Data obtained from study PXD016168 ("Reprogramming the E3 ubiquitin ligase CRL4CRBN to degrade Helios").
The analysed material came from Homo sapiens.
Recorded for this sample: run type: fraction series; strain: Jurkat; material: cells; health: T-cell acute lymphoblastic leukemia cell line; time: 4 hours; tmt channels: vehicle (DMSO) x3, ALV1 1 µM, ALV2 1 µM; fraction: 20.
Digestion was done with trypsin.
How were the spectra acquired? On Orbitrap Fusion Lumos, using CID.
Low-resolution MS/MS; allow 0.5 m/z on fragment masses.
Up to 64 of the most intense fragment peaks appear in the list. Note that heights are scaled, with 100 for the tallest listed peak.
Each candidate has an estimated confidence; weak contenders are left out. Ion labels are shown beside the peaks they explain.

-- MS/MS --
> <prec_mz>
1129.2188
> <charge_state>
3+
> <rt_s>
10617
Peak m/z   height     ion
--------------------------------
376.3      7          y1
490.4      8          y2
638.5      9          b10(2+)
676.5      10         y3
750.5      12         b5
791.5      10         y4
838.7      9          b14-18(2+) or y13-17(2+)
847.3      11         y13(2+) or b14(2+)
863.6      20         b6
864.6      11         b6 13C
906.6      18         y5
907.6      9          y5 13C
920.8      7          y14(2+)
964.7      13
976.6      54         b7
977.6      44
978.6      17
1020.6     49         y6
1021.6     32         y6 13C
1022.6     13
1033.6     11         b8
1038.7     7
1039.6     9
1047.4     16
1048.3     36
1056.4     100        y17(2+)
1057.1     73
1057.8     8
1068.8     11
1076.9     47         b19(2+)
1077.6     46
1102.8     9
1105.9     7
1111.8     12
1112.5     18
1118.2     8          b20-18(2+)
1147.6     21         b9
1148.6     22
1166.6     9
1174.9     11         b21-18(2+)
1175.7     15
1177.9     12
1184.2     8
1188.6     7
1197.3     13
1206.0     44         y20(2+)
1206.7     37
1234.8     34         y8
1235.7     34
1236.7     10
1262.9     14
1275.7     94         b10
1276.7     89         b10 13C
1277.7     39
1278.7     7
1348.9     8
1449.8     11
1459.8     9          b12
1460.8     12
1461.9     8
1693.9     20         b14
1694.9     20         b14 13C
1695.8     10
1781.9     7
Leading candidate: [TMT6plex]-SAC[Carbamidomethyl]SDLLGNQPSSFSGSNLTLNDDWNK[TMT6plex]
Chance of being right: 99%
Not ruled out: none
PTMs: a TMT 6/10/11-plex tag on the N-terminus, carbamidomethylation on C3 and a TMT 6/10/11-plex tag on K27 | Chemical formula: C138[13C]8H227N37[15N]2O51S | Precursor error: +1.4 ppm | Matched intensity: 56% | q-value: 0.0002 | From protein: Synaptojanin-1 (SYNJ1, O43426) | Position in protein: 1498-1524